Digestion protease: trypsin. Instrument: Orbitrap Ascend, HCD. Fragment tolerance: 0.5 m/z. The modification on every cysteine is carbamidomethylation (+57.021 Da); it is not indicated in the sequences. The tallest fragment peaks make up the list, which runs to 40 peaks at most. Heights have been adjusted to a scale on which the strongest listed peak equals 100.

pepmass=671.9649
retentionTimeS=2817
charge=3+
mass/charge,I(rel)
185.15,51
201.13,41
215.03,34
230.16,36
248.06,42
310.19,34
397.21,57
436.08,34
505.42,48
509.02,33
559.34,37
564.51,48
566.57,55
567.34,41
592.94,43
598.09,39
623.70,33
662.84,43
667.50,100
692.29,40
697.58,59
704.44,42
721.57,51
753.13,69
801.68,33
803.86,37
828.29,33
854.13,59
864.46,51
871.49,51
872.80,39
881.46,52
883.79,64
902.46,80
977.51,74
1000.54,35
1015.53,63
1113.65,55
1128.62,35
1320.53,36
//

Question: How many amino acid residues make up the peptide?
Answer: Residues: 17.

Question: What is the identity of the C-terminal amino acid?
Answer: The residue is arginine (R).

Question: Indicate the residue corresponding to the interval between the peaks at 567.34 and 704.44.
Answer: The spacing comes out at 137.10. That corresponds to histidine (H), residue mass 137.06.

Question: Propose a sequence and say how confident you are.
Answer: SCCTSVNEVICHGIPDR(+10.01) [0.99]

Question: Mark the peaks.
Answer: y1 (185.15), b2 (248.06), y3 (397.21), y5 (567.34), y6 (704.44), b13(2+) or y13(2+) (753.13), y14(2+) (803.86), y7 (864.46), y15(2+) (883.79), y8 (977.51)

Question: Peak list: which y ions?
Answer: y1, y3, y5, y6, y7, y8, y14 and y15.

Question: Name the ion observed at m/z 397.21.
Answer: For m/z 397.21, the assignment is y3: the last 3 residues (PDR), charge 1+.